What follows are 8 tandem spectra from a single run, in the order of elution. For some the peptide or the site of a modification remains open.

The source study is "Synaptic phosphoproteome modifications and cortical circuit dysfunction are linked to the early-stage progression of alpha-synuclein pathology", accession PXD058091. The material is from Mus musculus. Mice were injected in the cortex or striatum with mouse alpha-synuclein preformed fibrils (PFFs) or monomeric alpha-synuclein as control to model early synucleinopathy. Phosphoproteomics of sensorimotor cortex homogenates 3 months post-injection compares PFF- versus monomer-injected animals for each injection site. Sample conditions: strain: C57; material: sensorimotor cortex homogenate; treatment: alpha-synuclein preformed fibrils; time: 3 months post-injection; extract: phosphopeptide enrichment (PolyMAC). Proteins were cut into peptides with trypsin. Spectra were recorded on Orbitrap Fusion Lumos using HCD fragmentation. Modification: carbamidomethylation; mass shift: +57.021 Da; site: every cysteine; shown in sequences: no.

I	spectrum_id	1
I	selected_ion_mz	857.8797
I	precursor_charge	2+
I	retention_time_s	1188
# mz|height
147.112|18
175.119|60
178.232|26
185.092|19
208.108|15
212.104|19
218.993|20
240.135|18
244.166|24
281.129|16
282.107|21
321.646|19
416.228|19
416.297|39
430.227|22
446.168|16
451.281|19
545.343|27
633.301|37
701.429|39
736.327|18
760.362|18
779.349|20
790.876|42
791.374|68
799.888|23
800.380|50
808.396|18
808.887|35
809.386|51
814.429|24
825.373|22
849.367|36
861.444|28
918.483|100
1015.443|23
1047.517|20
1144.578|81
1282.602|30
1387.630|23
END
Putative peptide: QTSSS[+79.9663]PEGCGVEIKR
Conf.: less likely
Could also be: QTS[+79.9663]SSPEGCGVEIKR, less likely; QT[+79.9663]SSSPEGCGVEIKR, less likely; QTSS[+79.9663]SPEGCGVEIKR, less likely
Localization is not certain.
Measured neutral mass: 1713.745 Da
Peak labels (first sequence): 175.119 is y1, 212.104 is b2-H2O, 416.297 is y3, 446.168 is internal CGVE, 545.343 is y4, 701.429 is y6, 808.887 is precursor-H3PO4++, 809.386 is precursor-H3PO4++ iso1, 849.367 is precursor-NH3++, 918.483 is y8, 1047.517 is y9, 1144.578 is y10

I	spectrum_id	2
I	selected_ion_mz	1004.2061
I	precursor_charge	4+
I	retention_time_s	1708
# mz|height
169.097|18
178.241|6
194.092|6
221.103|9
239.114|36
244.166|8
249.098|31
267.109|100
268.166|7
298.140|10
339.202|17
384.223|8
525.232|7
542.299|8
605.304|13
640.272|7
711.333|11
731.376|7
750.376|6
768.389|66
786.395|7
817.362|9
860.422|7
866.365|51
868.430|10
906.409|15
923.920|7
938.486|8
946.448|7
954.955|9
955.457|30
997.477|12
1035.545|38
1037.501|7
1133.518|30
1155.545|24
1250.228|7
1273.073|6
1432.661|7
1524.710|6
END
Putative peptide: HEPLQPSAHHSAEPAEAGKAETSESSGSAPAVPEASAS[+79.9663]PK
Conf.: highly likely
Mods: phosphorylation on S38
Calculated monoisotopic mass: 4012.8076 Da
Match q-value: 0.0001
Measured neutral mass: 4012.795 Da
Peak labels: 169.097 is internal PA, 239.114 is a2, 244.166 is y2, 249.098 is b2-H2O, 267.109 is b2, 268.166 is internal PAV, 298.140 is internal AEP, 339.202 is internal PLQ, 384.223 is y4-H3PO4, 542.299 is y6-H3PO4, 605.304 is b5, 640.272 is y6, 711.333 is b13++, 768.389 is y8-H3PO4, 817.362 is y17-H2O++, 860.422 is b8, 866.365 is y8, 923.920 is b18++, 938.486 is y10-H3PO4, 997.477 is b9, 1035.545 is y11-H3PO4, 1133.518 is y11, 1432.661 is b29-NH3++

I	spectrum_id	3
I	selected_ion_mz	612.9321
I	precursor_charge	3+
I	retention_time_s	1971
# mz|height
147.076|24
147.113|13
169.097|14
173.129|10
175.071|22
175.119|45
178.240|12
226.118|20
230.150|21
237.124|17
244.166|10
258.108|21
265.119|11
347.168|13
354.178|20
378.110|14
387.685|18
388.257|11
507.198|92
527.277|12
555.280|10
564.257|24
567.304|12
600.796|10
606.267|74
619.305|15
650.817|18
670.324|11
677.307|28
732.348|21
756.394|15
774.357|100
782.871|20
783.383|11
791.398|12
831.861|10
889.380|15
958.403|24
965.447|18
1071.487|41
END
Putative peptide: SSTYTKLS[+79.9663]DPAVCGDR
Conf.: almost certain
Mods: phosphorylation on S8
Calculated monoisotopic mass: 1835.7761 Da
Measured neutral mass: 1835.774 Da
Peak labels: 147.076 is a2, 169.097 is internal PA, 175.071 is b2, 175.119 is y1, 230.150 is internal TK, 237.124 is internal TY-CO, 258.108 is b3-H2O, 265.119 is internal TY, 347.168 is y3, 387.685 is y7++, 507.198 is y4, 606.267 is y5, 650.817 is y12-H3PO4++, 677.307 is y6, 732.348 is y13-H3PO4++, 774.357 is y7, 782.871 is y14-H3PO4++, 831.861 is y14++, 889.380 is y8, 958.403 is y9-H3PO4, 965.447 is b9-H3PO4, 1071.487 is y10-H3PO4

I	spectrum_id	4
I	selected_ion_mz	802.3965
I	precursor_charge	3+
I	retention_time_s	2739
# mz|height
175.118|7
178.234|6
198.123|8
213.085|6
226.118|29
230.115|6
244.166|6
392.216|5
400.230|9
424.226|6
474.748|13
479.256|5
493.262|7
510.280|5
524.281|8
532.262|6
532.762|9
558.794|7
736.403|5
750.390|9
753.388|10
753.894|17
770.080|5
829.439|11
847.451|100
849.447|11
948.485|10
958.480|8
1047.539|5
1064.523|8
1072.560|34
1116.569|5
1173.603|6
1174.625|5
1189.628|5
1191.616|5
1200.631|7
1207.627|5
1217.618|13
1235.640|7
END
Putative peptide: DKRPLS[+79.9663]GPDVSTPQPGSLTSGTK
Conf.: highly likely
Mods: phosphorylation on S6
Calculated monoisotopic mass: 2404.1635 Da
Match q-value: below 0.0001
Measured neutral mass: 2404.168 Da
Peak labels: 213.085 is internal PD, 226.118 is b2-H2O, 392.216 is y4, 400.230 is b3, 424.226 is y9++, 474.748 is b9-H3PO4++, 479.256 is y10-H2O++, 493.262 is y5, 524.281 is b10-H3PO4++, 736.403 is b7-H3PO4, 750.390 is y8, 829.439 is y9-H2O, 847.451 is y9, 948.485 is b9-H3PO4, 958.480 is y10-NH3, 1047.539 is b10-H3PO4, 1072.560 is y11, 1173.603 is y12, 1235.640 is b12-H3PO4

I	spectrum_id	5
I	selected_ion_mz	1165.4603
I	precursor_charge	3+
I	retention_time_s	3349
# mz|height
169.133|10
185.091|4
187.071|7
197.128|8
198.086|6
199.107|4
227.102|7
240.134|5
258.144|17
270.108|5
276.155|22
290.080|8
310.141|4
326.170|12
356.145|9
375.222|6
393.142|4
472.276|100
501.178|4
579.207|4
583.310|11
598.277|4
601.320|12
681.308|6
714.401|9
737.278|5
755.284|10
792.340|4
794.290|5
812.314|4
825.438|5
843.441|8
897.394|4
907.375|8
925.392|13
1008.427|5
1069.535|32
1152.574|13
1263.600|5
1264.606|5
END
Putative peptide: GSAES[+79.9663]PDEGITTTEGEGECEQT[+79.9663]PEELEPVEK
Conf.: more likely than not
Could also be: GS[+79.9663]AESPDEGITTTEGEGECEQT[+79.9663]PEELEPVEK, less likely
Localization is not certain.
Measured neutral mass: 3493.359 Da
Peak labels (first sequence): 169.133 is internal PV-CO, 187.071 is internal EG, 197.128 is internal PV, 198.086 is b3-H2O, 199.107 is internal PE-CO, 227.102 is internal PE, 258.144 is y2-H2O, 276.155 is y2, 290.080 is internal EC, 326.170 is internal EPV, 356.145 is internal PEE, 375.222 is y3, 472.276 is y4, 583.310 is y5-H2O, 601.320 is y5, 714.401 is y6, 755.284 is b8-H3PO4, 825.438 is y7-H2O, 843.441 is y7, 925.392 is b10-H3PO4, 1069.535 is y9, 1152.574 is y10-H3PO4

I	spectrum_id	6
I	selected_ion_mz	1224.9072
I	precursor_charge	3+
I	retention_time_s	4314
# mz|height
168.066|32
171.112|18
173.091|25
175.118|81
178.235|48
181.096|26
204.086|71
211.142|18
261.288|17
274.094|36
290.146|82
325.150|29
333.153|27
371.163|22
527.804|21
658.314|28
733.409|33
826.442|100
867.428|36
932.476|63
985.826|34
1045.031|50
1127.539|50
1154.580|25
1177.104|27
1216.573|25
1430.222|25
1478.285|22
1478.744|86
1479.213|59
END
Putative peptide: TAST[+79.9663]PT[+79.9663]PPQTGGSLEPQPNGESPQVAVIIRPDDR
Conf.: less likely
Could also be: TAST[+79.9663]PTPPQTGGS[+79.9663]LEPQPNGESPQVAVIIRPDDR, less likely; TASTPT[+79.9663]PPQTGGS[+79.9663]LEPQPNGESPQVAVIIRPDDR, less likely; TAS[+79.9663]TPT[+79.9663]PPQTGGSLEPQPNGESPQVAVIIRPDDR, less likely
Localization is not certain.
Measured neutral mass: 3671.700 Da
Peak labels (first sequence): 173.091 is b2, 175.118 is y1, 290.146 is y2, 527.804 is y9++, 733.409 is y13++, 826.442 is y15++

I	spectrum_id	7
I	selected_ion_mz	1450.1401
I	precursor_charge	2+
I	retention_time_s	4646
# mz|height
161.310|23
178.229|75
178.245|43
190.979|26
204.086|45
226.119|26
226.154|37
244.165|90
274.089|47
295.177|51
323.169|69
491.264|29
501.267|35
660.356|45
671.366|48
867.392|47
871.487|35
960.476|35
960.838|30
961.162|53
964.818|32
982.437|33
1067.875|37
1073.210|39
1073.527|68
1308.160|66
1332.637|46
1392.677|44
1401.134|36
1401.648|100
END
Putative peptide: KNFTFNDDFS[+79.9663]PSSTSSADLSGLGAEPK
Conf.: less likely
Could also be: KNFTFNDDFSPSSTSS[+79.9663]ADLSGLGAEPK, less likely; KNFTFNDDFSPSSTS[+79.9663]SADLSGLGAEPK, less likely; KNFTFNDDFSPSS[+79.9663]TSSADLSGLGAEPK, less likely
Localization is not certain.
Measured neutral mass: 2898.266 Da
Peak labels (first sequence): 226.119 is b2-NH3, 226.154 is y2-H2O, 244.165 is y2, 491.264 is b4, 501.267 is y5, 671.366 is y7, 867.392 is b7, 871.487 is y9, 982.437 is b8, 1401.134 is precursor-H3PO4++, 1401.648 is precursor-H3PO4++ iso1

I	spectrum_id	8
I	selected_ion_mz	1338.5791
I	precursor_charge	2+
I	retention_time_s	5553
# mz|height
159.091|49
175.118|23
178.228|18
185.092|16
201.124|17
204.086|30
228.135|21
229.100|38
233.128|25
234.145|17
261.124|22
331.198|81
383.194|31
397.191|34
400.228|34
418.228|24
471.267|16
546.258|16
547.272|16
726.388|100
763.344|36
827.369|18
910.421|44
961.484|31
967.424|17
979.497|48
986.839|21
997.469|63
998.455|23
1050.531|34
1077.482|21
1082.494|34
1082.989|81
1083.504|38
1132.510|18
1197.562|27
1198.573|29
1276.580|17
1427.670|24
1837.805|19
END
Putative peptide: DLWPMVS[+79.9663]PEDTQSLSFSEESPSK
Conf.: more likely than not
Could also be: DLWPMVSPEDT[+79.9663]QSLSFSEESPSK, less likely
Localization is not certain.
Measured neutral mass: 2675.144 Da
Peak labels (first sequence): 159.091 is imm(W), 201.124 is a2, 234.145 is y2, 331.198 is y3, 397.191 is b3-H2O, 418.228 is y4, 547.272 is y5, 763.344 is y7, 910.421 is y8, 1082.494 is y20-H3PO4++, 1082.989 is y20-H3PO4++ iso1, 1197.562 is y11, 1198.573 is y11 iso1